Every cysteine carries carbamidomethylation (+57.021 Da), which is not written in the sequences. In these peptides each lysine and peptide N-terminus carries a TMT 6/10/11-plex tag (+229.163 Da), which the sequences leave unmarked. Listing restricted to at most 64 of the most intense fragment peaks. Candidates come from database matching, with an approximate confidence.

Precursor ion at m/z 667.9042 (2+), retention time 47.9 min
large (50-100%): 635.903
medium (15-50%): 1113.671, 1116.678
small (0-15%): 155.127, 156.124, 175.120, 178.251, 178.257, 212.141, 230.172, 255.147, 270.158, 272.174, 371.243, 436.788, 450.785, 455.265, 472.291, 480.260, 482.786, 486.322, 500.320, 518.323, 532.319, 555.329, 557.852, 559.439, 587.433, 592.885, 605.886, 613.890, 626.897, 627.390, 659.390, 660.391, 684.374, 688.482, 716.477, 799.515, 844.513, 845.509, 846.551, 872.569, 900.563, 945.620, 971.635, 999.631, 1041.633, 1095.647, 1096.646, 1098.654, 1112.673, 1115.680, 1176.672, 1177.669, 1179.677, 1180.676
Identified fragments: y1 175.120 | tag ion 230.172 | y2-NH3 255.147 | y2 272.174 | y3 371.243 | y4-NH3 455.265 | y4 472.291 | b4^2 482.786 | b5^2 532.319 | y5-CH4SO 555.329 | a1 559.439 | b1 587.433 | parent-CH4SO^2 635.903 | parent-NH3^2 659.390 | y6-CH4SO 684.374 | a2 688.482 | b2 716.477 | b3-CH4SO 799.515 | b3-H2O 845.509 | b4-CH4SO 900.563 | b5-CH4SO 999.631
Match: KEM[Oxidation]TVPR (highly likely)
Mods: oxidation on M3 | Chemical formula: C52[13C]8H105N13[15N]2O16S | Mass error: +10.9 ppm | Matched intensity: 53% | Backbone bonds with an ion: 6 of 6 | From protein: ABC transporter related (Dhaf_1945, B8FR70) | Position in protein: 237-243 | Taxon: Desulfitobacterium hafniense | Order not fixed by the main ion series: none

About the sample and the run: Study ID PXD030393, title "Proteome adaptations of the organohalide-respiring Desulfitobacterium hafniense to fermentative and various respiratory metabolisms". The sample comes from Desulfitobacterium hafniense DCB-2. The sample: strain: DCB-2; material: cells; extract: OFF-Gel peptide fraction; fraction: 12. Cleaved with trypsin. MS2 spectra: HCD, acquired on Orbitrap Fusion Lumos.